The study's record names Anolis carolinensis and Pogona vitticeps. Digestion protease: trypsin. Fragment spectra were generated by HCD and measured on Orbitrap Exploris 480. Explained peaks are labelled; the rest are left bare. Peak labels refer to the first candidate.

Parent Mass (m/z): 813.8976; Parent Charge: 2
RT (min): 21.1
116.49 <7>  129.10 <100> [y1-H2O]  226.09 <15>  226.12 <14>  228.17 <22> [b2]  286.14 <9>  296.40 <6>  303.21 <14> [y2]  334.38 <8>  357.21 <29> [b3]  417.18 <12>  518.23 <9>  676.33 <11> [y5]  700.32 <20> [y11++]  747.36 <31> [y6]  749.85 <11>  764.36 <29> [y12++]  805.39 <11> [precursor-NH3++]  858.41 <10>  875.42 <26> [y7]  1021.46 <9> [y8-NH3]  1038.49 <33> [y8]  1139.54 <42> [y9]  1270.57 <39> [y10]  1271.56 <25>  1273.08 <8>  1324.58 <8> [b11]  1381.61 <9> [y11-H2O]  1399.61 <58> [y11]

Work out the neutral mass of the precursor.
A neutral mass of 1625.781 Da follows from (m/z − 1.00728) × 2.

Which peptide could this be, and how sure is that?
VKEMTYQAEEDRK [99%]

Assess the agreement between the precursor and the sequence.
Calculated m/z: 813.8932; error: +5.4 ppm.

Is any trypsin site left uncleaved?
Yes: after K2 and R12 (2 in all).

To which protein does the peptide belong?
Myosin tail domain-containing protein (A0A803SV09, Anolis carolinensis), residues 802 to 814; it is shared, with other genes numbering 2.